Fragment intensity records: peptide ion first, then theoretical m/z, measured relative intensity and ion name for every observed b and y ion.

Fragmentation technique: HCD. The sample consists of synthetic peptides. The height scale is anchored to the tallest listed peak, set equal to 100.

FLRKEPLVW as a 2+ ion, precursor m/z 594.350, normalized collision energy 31
<peaks>
205.097;77 (y1)
261.160;6 (b2)
304.166;47 (y2)
337.703;10 (b5^2+)
386.229;36 (b6^2+)
417.261;10 (b3)
442.771;98 (b7^2+)
492.305;100 (b8^2+)
514.302;6 (y4)
545.356;15 (b4)
674.398;57 (b5)
771.451;17 (b6)
884.535;90 (b7)
983.604;61 (b8)
</peaks>

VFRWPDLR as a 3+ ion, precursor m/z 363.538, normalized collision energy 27
<peaks>
175.119;7 (y1)
250.645;3 (y4^2+)
288.203;100 (y2)
403.230;8 (y3)
421.735;14 (y6^2+)
495.269;77 (y7^2+)
500.283;9 (y4)
589.325;2 (b4)
686.362;6 (y5)
</peaks>

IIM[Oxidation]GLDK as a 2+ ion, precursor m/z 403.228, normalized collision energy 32
<peaks>
147.113;22 (y1)
227.175;21 (b2)
262.140;51 (y2)
346.686;10 (y6^2+)
374.211;4 (b3)
375.224;12 (y3)
431.232;5 (b4)
432.245;61 (y4)
579.281;100 (y5)
692.365;53 (y6)
</peaks>

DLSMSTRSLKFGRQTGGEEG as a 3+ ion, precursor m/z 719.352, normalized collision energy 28
<peaks>
229.118;25 (b2)
316.150;12 (b3)
633.829;6 (b11^2+)
804.420;6 (b14^2+)
855.432;31 (y16^2+)
883.454;12 (b16^2+)
911.965;12 (b17^2+)
920.952;25 (y17^2+)
964.468;100 (y18^2+)
976.486;44 (b18^2+)
991.488;6 (b9)
1037.465;12 (y10)
</peaks>

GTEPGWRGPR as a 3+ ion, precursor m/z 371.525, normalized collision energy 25
<peaks>
159.076;7 (b2)
175.119;4 (y1)
243.151;1 (y4^2+)
329.193;2 (y3)
336.190;1 (y5^2+)
364.701;8 (y6^2+)
413.228;100 (y7^2+)
477.749;35 (y8^2+)
528.273;1 (y9^2+)
</peaks>

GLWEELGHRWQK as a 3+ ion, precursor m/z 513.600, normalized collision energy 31
<peaks>
147.113;4 (y1)
171.113;12 (b2)
275.171;1 (y2)
357.192;2 (b3)
377.709;2 (y5^2+)
406.220;5 (y6^2+)
461.251;3 (y3)
462.762;10 (y7^2+)
527.283;19 (y8^2+)
591.804;49 (y9^2+)
617.352;5 (y4)
684.844;100 (y10^2+)
754.411;4 (y5)
811.432;11 (y6)
924.516;5 (y7)
1053.559;5 (y8)
1182.601;1 (y9)
</peaks>

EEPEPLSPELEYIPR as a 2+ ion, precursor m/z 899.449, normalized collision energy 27
<peaks>
259.092;10 (b2)
272.172;16 (y2)
356.145;3 (b3)
385.256;4 (y3)
485.188;9 (b4)
508.774;3 (y8^2+)
548.319;4 (y4)
552.290;5 (y9^2+)
657.359;100 (y11^2+)
677.362;5 (y5)
695.325;3 (b6)
721.880;3 (y12^2+)
770.406;83 (y13^2+)
782.357;7 (b7)
790.446;4 (y6)
834.928;2 (y14^2+)
919.488;2 (y7)
1016.541;72 (y8)
1103.573;43 (y9)
1216.657;5 (y10)
1313.710;72 (y11)
1442.753;4 (y12)
1539.805;7 (y13)
</peaks>

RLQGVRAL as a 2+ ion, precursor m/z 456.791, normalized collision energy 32
<peaks>
132.102;44 (y1)
203.139;29 (y2)
270.192;18 (b2)
277.674;10 (b5^2+)
355.725;100 (b6^2+)
391.243;27 (b7^2+)
398.251;19 (b3)
455.272;35 (b4)
515.330;37 (y5)
554.341;55 (b5)
643.389;67 (y6)
756.473;74 (y7)
</peaks>

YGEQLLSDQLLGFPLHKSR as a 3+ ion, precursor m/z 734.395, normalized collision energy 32
<peaks>
175.119;8 (y1)
221.092;38 (b2)
262.151;18 (y2)
264.156;5 (y4^2+)
320.698;1 (y5^2+)
350.135;28 (b3)
369.224;20 (y6^2+)
390.246;19 (y3)
442.759;5 (y7^2+)
471.269;10 (y8^2+)
478.193;22 (b4)
527.305;20 (y4)
527.811;15 (y9^2+)
584.353;8 (y10^2+)
591.277;14 (b5)
640.389;11 (y5)
648.383;13 (y11^2+)
704.361;7 (b6)
705.896;17 (y12^2+)
737.442;100 (y6)
749.412;65 (y13^2+)
805.954;64 (y14^2+)
862.496;43 (y15^2+)
884.510;22 (y7)
906.420;2 (b8)
926.526;13 (y16^2+)
941.532;88 (y8)
991.047;6 (y17^2+)
1019.558;20 (y18^2+)
1034.479;6 (b9)
1054.616;46 (y9)
1147.563;3 (b10)
1167.700;11 (y10)
1295.758;5 (y11)
1410.785;3 (y12)
1497.817;8 (y13)
1610.901;3 (y14)
</peaks>

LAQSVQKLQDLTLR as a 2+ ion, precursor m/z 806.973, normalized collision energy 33
<peaks>
175.119;26 (y1)
185.128;17 (b2)
288.203;8 (y2)
313.187;21 (b3)
389.251;15 (y3)
400.219;21 (b4)
493.803;4 (y8^2+)
499.287;4 (b5)
502.335;55 (y4)
557.833;4 (y9^2+)
607.367;4 (y10^2+)
617.362;21 (y5)
627.346;4 (b6)
650.883;25 (y11^2+)
714.912;28 (y12^2+)
745.420;53 (y6)
750.431;34 (y13^2+)
755.441;4 (b7)
858.504;87 (y7)
868.525;11 (b8)
986.599;68 (y8)
996.584;4 (b9)
1111.611;9 (b10)
1114.658;100 (y9)
1213.726;26 (y10)
1300.758;42 (y11)
1428.817;4 (y12)
</peaks>

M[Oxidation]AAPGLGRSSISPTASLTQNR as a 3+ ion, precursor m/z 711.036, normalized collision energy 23
<peaks>
219.080;28 (b2)
290.117;27 (b3)
494.265;12 (y9^2+)
518.268;5 (y4)
529.277;2 (b11^2+)
537.781;3 (y10^2+)
572.793;7 (b12^2+)
631.352;7 (y5)
707.361;2 (b15^2+)
718.384;5 (y6)
787.916;2 (y15^2+)
789.421;3 (y7)
921.495;100 (y18^2+)
957.014;12 (y19^2+)
987.522;8 (y9)
1057.546;3 (b11)
1074.554;3 (y10)
1144.578;5 (b12)
</peaks>

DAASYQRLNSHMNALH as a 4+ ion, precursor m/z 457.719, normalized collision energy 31
<peaks>
156.077;100 (y1)
187.071;34 (b2)
258.108;3 (b3)
269.161;6 (y2)
340.198;2 (y3)
361.674;6 (y6^2+)
398.205;3 (y10^3+)
405.190;3 (y7^2+)
440.891;6 (y11^3+)
454.241;8 (y4)
462.211;1 (y8^2+)
495.246;13 (y12^3+)
524.256;39 (y13^3+)
547.935;45 (y14^3+)
571.614;3 (y15^3+)
585.281;13 (y5)
596.804;3 (y10^2+)
660.833;6 (y11^2+)
687.815;13 (b12^2+)
722.340;3 (y6)
742.365;8 (y12^2+)
785.881;7 (y13^2+)
</peaks>